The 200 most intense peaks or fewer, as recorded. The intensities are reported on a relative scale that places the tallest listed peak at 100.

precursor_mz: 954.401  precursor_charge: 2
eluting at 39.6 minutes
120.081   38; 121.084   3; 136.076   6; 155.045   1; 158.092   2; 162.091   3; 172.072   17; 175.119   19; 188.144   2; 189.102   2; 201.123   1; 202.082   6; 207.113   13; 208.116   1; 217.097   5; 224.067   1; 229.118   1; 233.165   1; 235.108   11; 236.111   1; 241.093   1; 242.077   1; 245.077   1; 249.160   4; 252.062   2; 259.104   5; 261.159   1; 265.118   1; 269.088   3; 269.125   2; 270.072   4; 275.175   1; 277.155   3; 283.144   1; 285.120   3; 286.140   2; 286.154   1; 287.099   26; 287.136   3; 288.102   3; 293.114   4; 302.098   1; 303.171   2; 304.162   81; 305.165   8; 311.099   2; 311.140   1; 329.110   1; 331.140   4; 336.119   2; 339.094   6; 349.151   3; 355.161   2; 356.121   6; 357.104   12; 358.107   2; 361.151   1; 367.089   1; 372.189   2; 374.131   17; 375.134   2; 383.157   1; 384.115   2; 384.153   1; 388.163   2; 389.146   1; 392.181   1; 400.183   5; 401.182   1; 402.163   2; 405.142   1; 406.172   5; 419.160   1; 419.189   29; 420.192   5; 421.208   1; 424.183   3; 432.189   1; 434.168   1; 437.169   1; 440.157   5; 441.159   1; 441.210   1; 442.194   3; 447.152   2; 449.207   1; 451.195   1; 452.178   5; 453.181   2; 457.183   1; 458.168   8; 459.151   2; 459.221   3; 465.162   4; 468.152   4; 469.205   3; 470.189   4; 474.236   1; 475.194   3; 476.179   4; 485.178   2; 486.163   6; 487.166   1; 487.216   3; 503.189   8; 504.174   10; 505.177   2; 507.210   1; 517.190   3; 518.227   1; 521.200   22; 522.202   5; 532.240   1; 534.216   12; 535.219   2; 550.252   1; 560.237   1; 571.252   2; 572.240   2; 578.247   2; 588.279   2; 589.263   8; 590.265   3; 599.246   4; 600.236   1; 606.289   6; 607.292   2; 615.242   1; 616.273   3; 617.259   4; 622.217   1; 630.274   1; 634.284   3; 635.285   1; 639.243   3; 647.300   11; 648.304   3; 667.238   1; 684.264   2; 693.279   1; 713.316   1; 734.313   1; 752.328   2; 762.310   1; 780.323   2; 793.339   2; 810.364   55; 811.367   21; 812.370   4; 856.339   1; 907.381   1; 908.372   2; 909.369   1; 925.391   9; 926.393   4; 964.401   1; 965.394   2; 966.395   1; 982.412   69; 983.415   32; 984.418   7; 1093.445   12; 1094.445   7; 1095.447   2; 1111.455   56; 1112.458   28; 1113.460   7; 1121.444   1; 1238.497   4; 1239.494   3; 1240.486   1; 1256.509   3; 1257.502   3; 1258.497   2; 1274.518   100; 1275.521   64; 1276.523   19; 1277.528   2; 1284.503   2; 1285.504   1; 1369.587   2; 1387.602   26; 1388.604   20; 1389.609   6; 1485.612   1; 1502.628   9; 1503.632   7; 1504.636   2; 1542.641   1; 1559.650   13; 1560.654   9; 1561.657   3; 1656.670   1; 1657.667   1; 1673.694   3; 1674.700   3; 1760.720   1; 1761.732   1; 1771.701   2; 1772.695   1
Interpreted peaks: 175.12 is y(1) +R, 304.16 is y(2) +E, 419.19 is y(3) +D, 534.22 is y(4) +D, 647.30 is y(5) +L, 810.36 is y(6) +Y, 925.39 is y(7) +D, 982.41 is y(8) +G, 1111.46 is y(9) +E, 1274.52 is y(10) +Y, 1387.60 is y(11) +I, 1502.63 is y(12) +D, 1559.65 is y(13) +G, 780.32 is y(13)^2+, 1673.69 is y(14) +N, 1760.72 is y(15) +S, 235.11 is b(2) +FS, 349.15 is b(3) +N, 406.17 is b(4) +G, 521.20 is b(5) +D, 634.28 is b(6) +I, 158.09 is y(1)-NH3, 286.15 is y(2)-H2O, 287.14 is y(2)-NH3, 401.18 is y(3)-H2O, 402.16 is y(3)-NH3, 517.19 is y(4)-NH3, 630.27 is y(5)-NH3, 793.34 is y(6)-NH3, 907.38 is y(7)-H2O, 964.40 is y(8)-H2O, 1093.45 is y(9)-H2O, 1256.51 is y(10)-H2O, 1257.50 is y(10)-NH3, 1369.59 is y(11)-H2O, 1485.61 is y(12)-NH3, 1656.67 is y(14)-NH3, 217.10 is b(2)-H2O, 331.14 is b(3)-H2O, 388.16 is b(4)-H2O, 389.15 is b(4)-NH3, 503.19 is b(5)-H2O, 504.17 is b(5)-NH3, 616.27 is b(6)-H2O, 617.26 is b(6)-NH3, 908.37 is b(8)-H2O, 965.39 is b(9)-H2O, 207.11 is a(2), 606.29 is a(6), 172.07 is internal NG, 201.12 is internal DI-CO, 202.08 is internal SN, 229.12 is internal DI, 241.09 is internal SNG-H2O, 245.08 is internal DE, 249.16 is internal IY-CO, 259.10 is internal SNG, 265.12 is internal YE-CO, 277.16 is internal IY, 286.14 is internal GDI, 287.10 is internal NGD, 293.11 is internal YE, 302.10 is internal EGD, 336.12 is internal GDY, 374.13 is internal SNGD, 392.18 is internal DIY, 400.18 is internal NGDI, 449.21 is internal GDIY, 465.16 is internal YEGD, 507.21 is internal DYLD, 120.08 is imm F, 136.08 is imm Y, 121.08 is imm F M+1, 208.12 is a(2) M+1, 236.11 is b(2) M+1, 288.10 is internal NGD M+1, 305.17 is y(2) M+1, 375.13 is internal SNGD M+1, 420.19 is y(3) M+1, 505.18 is b(5)-NH3 M+1, 522.20 is b(5) M+1, 535.22 is y(4) M+1, 607.29 is a(6) M+1, 635.29 is b(6) M+1, 648.30 is y(5) M+1, 811.37 is y(6) M+1, 812.37 is y(6) M+2, 909.37 is b(8)-H2O M+1, 926.39 is y(7) M+1, 966.40 is b(9)-H2O M+1, 983.42 is y(8) M+1, 984.42 is y(8) M+2, 1094.45 is y(9)-H2O M+1, 1095.45 is y(9)-H2O M+2, 1112.46 is y(9) M+1, 1113.46 is y(9) M+2, 1258.50 is y(10)-NH3 M+1, 1275.52 is y(10) M+1, 1276.52 is y(10) M+2, 1277.53 is y(10) M+3, 1388.60 is y(11) M+1, 1389.61 is y(11) M+2, 1503.63 is y(12) M+1, 1504.64 is y(12) M+2, 1560.65 is y(13) M+1, 1561.66 is y(13) M+2, 1657.67 is y(14)-NH3 M+1, 1674.70 is y(14) M+1, 1761.73 is y(15) M+1
Likeliest peptide: FSNGDIYEGDYLDDER 99%
Mods: none
Molecular formula: C82H114N20O33
Calculated monoisotopic mass: 1906.7857 Da
Share of listed intensity explained: 84%
Measured neutral mass: 1906.787 Da
Stretches of unproven order: none

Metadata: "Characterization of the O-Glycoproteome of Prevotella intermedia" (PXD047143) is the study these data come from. The material is from Prevotella intermedia ATCC 25611 = DSM 20706. Digestion: trypsin. Run on Orbitrap Fusion Lumos.